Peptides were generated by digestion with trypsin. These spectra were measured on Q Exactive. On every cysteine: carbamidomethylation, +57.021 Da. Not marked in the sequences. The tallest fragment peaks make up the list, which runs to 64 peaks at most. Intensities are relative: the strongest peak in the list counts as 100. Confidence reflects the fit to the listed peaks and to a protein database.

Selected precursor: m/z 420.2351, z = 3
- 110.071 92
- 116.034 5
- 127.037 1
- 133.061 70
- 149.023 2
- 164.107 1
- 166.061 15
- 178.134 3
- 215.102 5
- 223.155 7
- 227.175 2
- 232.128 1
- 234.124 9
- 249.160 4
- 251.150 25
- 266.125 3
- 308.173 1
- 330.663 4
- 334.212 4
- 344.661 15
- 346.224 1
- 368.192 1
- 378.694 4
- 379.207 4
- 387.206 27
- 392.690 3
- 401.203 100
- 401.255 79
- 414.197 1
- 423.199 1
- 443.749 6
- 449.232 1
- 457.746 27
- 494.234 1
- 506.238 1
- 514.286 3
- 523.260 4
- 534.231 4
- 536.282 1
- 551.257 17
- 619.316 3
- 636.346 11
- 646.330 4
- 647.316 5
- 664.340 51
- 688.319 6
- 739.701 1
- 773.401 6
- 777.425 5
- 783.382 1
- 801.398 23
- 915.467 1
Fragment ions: 110.071 is imm(H); 116.034 is y1-NH3; 133.061 is y1; 215.102 is y2-NH3; 223.155 is a2; 227.175 is internal-IL; 232.128 is y2; 251.150 is b2; 266.125 is internal-HQ; 308.173 is internal-GIH; 379.207 is b3; 392.690 is b7-NH3²⁺; 401.203 is b7²⁺; 414.197 is internal-QDGI; 423.199 is internal-DGIH; 449.232 is b8-NH3²⁺; 457.746 is b8²⁺; 494.234 is b4; 514.286 is b9²⁺; 523.260 is a5; 534.231 is b5-NH3; 551.257 is b5; 636.346 is a6; 646.330 is b6-H2O; 647.316 is b6-NH3; 664.340 is b6; 773.401 is a7; 783.382 is b7-H2O; 801.398 is b7
Proposed peptide: IHQDGIHILVN (confident, 99%)
Molecular formula: C56H91N17O16; Monoisotopic mass: 1257.6830 Da; Bonds covered: 9 of 10; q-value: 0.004; Precursor neutral mass: 1257.683 Da; Specificity: one end was not made by the enzyme; Order not fixed by the main ion series: I1-H2